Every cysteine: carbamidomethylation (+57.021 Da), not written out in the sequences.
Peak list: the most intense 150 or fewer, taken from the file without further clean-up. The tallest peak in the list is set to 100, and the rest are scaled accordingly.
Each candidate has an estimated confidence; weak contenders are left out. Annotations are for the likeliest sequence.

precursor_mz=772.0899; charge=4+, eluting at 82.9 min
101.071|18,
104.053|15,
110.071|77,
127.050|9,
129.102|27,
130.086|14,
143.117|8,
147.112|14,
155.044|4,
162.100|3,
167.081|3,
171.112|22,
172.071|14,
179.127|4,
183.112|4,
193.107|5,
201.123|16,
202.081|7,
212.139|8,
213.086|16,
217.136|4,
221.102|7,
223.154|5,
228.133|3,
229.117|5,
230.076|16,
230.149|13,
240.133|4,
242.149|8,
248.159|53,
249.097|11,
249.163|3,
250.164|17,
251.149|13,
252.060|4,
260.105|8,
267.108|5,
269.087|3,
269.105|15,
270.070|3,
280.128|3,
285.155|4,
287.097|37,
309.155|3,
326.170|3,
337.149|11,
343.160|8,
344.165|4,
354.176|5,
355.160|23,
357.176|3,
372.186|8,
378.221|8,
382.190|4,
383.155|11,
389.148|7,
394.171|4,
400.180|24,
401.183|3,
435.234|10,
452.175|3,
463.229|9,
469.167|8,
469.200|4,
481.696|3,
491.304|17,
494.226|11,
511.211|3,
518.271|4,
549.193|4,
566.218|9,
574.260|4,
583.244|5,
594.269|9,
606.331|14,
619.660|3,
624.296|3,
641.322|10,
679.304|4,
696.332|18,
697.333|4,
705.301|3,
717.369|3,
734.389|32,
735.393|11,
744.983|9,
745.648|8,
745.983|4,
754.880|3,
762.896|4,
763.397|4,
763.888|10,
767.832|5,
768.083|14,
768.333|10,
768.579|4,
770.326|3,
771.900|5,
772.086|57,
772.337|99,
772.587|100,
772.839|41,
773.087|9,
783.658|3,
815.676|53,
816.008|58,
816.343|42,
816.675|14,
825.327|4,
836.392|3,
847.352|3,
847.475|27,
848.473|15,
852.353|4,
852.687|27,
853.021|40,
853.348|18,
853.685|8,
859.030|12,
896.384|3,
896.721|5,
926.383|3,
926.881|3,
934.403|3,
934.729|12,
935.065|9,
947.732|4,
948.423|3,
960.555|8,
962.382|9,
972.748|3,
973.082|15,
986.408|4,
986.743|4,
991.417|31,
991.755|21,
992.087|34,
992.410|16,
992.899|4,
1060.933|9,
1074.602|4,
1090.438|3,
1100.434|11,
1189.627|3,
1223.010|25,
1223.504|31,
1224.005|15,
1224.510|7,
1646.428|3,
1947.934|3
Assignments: 147.112 y(1) | 248.159 y(2) | 494.226 y(4) | 825.327 y(7) | 962.382 y(8) | 481.696 y(8)^2+ | 1090.438 y(9) | 926.383 y(15)^2+ | 744.983 y(18)^3+ | 1223.010 y(20)^2+ | 815.676 y(20)^3+ | 934.403 y(23)^3+ | 991.417 y(25)^3+ | 171.112 b(2) | 285.155 b(3) | 400.180 b(4) | 641.322 b(6) | 129.102 y(1)-H2O | 130.086 y(1)-NH3 | 230.149 y(2)-H2O | 383.155 b(4)-NH3 | 624.296 b(6)-NH3 | 143.117 a(2) | 372.186 a(4) | 767.832 p-NH3^4+ | 772.086 p^4+ | 287.097 int(GND) | 326.170 int(PDL) | 343.160 int(NDL) | 357.176 int(DLQ) | 382.190 int(LHM) | 389.148 int(EMQ) | 463.229 int(PDLH) | 469.167 int(HESD) | 594.269 int(PDLHM) | 101.071 immonium Q | 104.053 immonium M | 110.071 immonium H | 249.163 y(2) M+1 | 344.165 int(NDL) M+1 | 401.183 b(4) M+1 | 768.083 p-NH3^4+ M+1 | 768.333 p-NH3^4+ M+2 | 768.579 p-NH3^4+ M+3 | 772.337 p^4+ M+1 | 772.587 p^4+ M+2 | 772.839 p^4+ M+3 | 816.008 y(20)^3+ M+1 | 816.343 y(20)^3+ M+2 | 816.675 y(20)^3+ M+3 | 926.881 y(15)^2+ M+1 | 991.755 y(25)^3+ M+1 | 992.087 y(25)^3+ M+2 | 1223.504 y(20)^2+ M+1 | 1224.005 y(20)^2+ M+2 | 1224.510 y(20)^2+ M+3
Proposed peptide: IGNDLQPDLHMIEMQEMQHESDMDTK
Conf.: probable, 90%
Alternative assignments: none
Modifications: none
Chemical formula: C126H201N35O47S4
Calculated mass: 3084.3297 Da
Cleavages seen: 13 of 25
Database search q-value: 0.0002
Measured neutral mass: 3084.330 Da
Stretches of unproven order: L5-Q6, P7-D8, L9-M11, I12-M17, E20-D22, M23-D24

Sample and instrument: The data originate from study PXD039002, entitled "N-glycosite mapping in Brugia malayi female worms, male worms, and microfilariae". In terms of species, the sample is from Brugia malayi. Sample details: material: whole worms; time: adult female; treatment: PNGase F deglycosylation in 18O water; extract: total tryptic peptides (no enrichment). Digestion enzyme: trypsin. Instrument: Q Exactive (fragmentation by HCD).